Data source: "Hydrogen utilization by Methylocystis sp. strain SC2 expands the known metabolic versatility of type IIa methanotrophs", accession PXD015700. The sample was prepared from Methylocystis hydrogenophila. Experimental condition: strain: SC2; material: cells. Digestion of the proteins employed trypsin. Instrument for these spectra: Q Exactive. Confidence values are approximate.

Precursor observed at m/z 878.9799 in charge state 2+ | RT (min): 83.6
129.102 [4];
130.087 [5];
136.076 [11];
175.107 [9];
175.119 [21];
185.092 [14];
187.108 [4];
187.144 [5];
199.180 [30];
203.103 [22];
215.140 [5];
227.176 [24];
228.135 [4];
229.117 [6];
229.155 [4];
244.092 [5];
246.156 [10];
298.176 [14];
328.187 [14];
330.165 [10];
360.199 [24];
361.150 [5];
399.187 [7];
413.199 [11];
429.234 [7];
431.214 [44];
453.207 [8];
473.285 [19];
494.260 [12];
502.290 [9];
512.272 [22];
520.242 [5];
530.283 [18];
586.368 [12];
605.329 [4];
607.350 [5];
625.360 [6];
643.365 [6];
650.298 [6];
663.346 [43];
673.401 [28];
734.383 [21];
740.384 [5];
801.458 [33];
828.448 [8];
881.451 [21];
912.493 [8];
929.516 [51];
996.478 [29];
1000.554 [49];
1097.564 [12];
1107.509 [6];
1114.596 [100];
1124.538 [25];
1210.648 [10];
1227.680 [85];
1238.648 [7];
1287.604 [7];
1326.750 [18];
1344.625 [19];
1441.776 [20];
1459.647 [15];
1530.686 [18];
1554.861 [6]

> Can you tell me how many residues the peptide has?
16 residues.

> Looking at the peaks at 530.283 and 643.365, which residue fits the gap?
Here the gap is 113.082, a match for leucine or isoleucine (L/I) with its residue mass of 113.084.

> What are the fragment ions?
1114.60 = y10, 1227.68 = y11, 929.52 = y8, 1000.55 = y9, 431.21 = b4, 801.46 = y7, 199.18 = int(LL-CO), 673.40 = y6, 227.18 = int(LL), 360.20 = y3, 512.27 = b5-H2O, 203.10 = b2, 175.12 = y1, 1441.78 = y13, 473.29 = y4, 530.28 = b5, 1326.75 = y12, 298.18 = b3-H2O, 185.09 = b2-H2O, 328.19 = int(LDV), 1097.56 = y10-NH3, 586.37 = y5, 413.20 = b4-H2O, 1210.65 = y11-NH3, 246.16 = y2, 330.17 = int(TLD), 502.29 = a5, 175.11 = a2, 828.45 = b8, 912.49 = y8-NH3, 429.23 = int(TLDV), 625.36 = b6-H2O, 643.37 = b6, 229.12 = int(LD), 1554.86 = y14, 740.38 = b7-NH3, 215.14 = int(TL), 187.14 = int(TL-CO), 228.14 = int(LN)

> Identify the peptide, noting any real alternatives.
TTLDVLNAQQSLLNAR
ID confidence: high

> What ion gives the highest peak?
For m/z 1114.596, the assignment is y10: the last 10 residues (NAQQSLLNAR), charge 1+.

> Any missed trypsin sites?
No site was missed.